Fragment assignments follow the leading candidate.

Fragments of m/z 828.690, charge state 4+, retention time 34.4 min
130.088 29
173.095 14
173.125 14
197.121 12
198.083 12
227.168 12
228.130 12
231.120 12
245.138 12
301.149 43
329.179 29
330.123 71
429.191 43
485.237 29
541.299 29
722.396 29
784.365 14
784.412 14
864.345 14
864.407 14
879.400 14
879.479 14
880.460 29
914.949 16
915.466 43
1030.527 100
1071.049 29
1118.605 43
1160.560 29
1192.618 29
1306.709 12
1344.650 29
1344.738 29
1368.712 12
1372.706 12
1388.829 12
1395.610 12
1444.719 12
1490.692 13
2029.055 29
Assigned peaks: 1344.650 y12, 915.466 y17^2, 330.123 b3, 429.191 b4, 228.130 AVG internal, 329.179 AVGT internal
Ranked matches:
* AEEVLGAAAVGTLTAGAATTLVSQVPVDDEATKR (60%)
Observed mass: 3310.731 Da

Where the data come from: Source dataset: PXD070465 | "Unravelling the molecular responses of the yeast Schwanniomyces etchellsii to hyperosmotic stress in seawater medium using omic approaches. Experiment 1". Experimental condition: organism: Schwanniomyces etchellsii; strain: CECT 11406; material: yeast cells. Cleaved with trypsin. The data come from TripleTOF 6600+.